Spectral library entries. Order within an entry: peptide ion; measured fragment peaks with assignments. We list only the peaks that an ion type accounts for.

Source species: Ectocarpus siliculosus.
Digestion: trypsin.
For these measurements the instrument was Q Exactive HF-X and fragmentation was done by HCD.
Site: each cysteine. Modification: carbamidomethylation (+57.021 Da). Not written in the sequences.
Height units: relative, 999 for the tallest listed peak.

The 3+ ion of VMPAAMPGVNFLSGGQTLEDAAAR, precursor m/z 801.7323
169.097	230	internal PA
175.119	214	y1+
203.121	361	a2+
215.139	331	internal TL
231.117	145	b2+
240.134	523	internal PAA
243.133	361	internal LE
368.194	200	internal PGVN
371.174	408	internal MPAA
388.230	321	y4+
470.243	330	b5+
503.261	241	y5+
515.261	171	internal PGVNF
601.278	233	b6+
632.300	535	y6+
745.385	464	y7+
846.433	699	y8+
893.445	187	y18-NH3++
901.953	294	y18++
957.463	165	y9-NH3+
974.491	233	y9+
1031.519	292	y10+
1088.544	773	y11+
1158.545	144	y12-NH3+
1175.567	999	y12+
1288.649	217	y13+
Confidence: 0.99

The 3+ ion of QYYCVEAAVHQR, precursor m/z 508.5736
110.072	186	H immonium
133.043	133	C(cam) immonium
136.076	999	Y immonium
175.119	261	y1+
220.622	157	y3++
303.177	161	y2+
396.710	162	y7-H2O++
440.237	420	y3+
539.305	246	y4+
610.346	248	y5+
681.379	361	y6+
810.422	380	y7+
909.485	143	y8+
Confidence: 0.99